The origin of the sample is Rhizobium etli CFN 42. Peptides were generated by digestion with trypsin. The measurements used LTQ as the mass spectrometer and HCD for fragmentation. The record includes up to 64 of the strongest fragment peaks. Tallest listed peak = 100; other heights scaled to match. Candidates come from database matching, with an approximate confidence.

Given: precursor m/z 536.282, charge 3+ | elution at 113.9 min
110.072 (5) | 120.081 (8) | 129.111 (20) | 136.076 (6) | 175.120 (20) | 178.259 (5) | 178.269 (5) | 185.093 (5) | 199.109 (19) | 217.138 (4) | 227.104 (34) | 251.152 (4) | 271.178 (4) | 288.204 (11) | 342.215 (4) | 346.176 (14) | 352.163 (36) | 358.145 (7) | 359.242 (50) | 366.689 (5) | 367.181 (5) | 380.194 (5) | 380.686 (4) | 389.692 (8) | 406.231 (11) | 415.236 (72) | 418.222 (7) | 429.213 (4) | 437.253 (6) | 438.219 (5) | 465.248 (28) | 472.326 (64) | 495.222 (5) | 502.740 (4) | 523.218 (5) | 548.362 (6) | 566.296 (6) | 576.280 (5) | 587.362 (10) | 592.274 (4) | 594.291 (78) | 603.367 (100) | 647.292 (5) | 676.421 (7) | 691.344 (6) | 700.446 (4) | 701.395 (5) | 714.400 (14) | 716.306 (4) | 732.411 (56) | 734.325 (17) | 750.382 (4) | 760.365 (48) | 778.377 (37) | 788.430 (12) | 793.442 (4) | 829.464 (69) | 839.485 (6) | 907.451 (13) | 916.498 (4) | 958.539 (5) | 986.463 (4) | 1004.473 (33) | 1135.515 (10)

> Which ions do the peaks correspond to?
175.120 -> y1 +R; 288.204 -> y2 +L; 359.242 -> y3 +A; 472.326 -> y4 +L; 603.367 -> y5 +M; 732.411 -> y6 +E; 829.464 -> y7 +P; 415.236 -> y7^2; 916.498 -> y8 +S; 352.163 -> b3 +VDH; 465.248 -> b4 +I; 594.291 -> b5 +E; 691.344 -> b6 +P; 346.176 -> b6^2; 778.377 -> b7 +S; 389.692 -> b7^2; 438.219 -> b8^2 +P; 1004.473 -> b9 +E; 502.740 -> b9^2; 1135.515 -> b10 +M; 271.178 -> y2-NH3; 342.215 -> y3-NH3; 714.400 -> y6-H2O; 406.231 -> y7-H2O^2; 576.280 -> b5-H2O; 760.365 -> b7-H2O; 380.686 -> b7-H2O^2; 429.213 -> b8-H2O^2; 986.463 -> b9-H2O; 437.253 -> a4; 566.296 -> a5; 750.382 -> a7; 185.093 -> PS internal; 199.109 -> EP-CO internal; 227.104 -> EP internal; 251.152 -> HI internal; 358.145 -> PEM internal; 380.194 -> HIE internal; 495.222 -> DHIE internal; 110.072 -> imm. H

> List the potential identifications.
VDHIEPSPEMLALR (99%)